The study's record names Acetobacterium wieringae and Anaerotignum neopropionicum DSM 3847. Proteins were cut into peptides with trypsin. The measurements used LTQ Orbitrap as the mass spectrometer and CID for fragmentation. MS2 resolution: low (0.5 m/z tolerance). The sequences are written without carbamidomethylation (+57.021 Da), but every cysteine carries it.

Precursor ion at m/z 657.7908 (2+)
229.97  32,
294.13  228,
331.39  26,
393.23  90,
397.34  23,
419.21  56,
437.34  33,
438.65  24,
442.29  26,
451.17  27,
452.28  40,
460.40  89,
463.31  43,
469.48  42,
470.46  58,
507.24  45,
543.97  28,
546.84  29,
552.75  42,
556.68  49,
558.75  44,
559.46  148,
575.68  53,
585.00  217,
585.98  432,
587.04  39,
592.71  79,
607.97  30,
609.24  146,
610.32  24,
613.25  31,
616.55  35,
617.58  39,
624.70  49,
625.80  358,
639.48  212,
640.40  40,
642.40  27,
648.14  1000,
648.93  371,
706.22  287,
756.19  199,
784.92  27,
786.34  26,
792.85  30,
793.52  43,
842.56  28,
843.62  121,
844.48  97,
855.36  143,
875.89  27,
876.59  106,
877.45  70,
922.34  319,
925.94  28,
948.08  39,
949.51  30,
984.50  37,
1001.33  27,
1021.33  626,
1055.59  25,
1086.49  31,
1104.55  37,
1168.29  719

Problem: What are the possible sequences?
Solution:
  KMAEVM(ox)SEVM(ox)Q (confidence 0.99)

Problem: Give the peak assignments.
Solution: 294.13 is y2; 393.23 is y3; 609.24 is y5; 756.19 is y6; 855.36 is y7; 984.50 is y8; 460.40 is b4; 559.46 is b5; 706.22 is b6; 793.52 is b7; 922.34 is b8; 1021.33 is b9; 1168.29 is b10; 585.00 is b10(2+); 442.29 is b4-H2O; 610.32 is y5 isotope

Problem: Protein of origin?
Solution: High-affinity zinc uptake system binding-protein ZnuA (znuA, A0A136WEP6, Anaerotignum neopropionicum), residues 283 to 293.